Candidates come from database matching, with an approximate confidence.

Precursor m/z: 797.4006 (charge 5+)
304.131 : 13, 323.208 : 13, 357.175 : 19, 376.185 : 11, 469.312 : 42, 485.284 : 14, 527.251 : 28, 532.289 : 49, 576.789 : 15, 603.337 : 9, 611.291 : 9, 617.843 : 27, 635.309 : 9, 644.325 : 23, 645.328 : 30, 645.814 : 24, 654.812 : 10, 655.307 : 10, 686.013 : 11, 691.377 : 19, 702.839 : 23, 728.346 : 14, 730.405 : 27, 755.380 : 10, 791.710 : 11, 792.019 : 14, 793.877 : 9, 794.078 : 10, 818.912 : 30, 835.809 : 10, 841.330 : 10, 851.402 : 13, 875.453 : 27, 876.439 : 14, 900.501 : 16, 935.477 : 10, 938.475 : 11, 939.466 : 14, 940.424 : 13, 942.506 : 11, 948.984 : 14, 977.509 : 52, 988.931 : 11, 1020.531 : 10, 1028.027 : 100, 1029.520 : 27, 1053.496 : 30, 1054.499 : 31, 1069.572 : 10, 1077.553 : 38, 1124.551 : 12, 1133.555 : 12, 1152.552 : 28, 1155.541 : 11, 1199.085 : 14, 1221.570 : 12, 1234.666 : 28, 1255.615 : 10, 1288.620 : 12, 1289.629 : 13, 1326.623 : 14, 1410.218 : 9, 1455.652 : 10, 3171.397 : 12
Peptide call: LVEW(diox)HQLDVSSFLDQVTGFLGEHGQLDGLSSSPPKK
Confidence: 0.35
Neutral mass: 3981.967 Da
Peak identities:
469.31: y4
730.41: y7
900.50: y9
818.91: y16++
875.45: y17++
948.98: y18++
977.51: y19++
1028.03: y20++
1077.55: y21++
1199.09: y23++
1255.62: y24++
938.48: b7
1053.50: b8
527.25: b8++
1152.55: b9
576.79: b9++
1326.62: b11
793.88: b13++
851.40: b14++
1221.57: b10-H2O
611.29: b10-H2O++
654.81: b11-H2O++
655.31: b11-NH3++
1455.65: b12-H2O
728.35: b12-H2O++
323.21: int(PPK)
357.18: int(QLD)
376.19: int(FLD)
1054.50: b8 13C

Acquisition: The sample was sourced from Homo sapiens. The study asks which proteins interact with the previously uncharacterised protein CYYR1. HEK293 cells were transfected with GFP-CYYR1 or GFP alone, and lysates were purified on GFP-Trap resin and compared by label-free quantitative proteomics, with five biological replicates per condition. Sample details: strain: HEK293; material: cell lysate; extract: GFP-Trap affinity pull-down. The digestion used trypsin. Peptides were fragmented with HCD and the spectra were recorded on Q Exactive HF-X.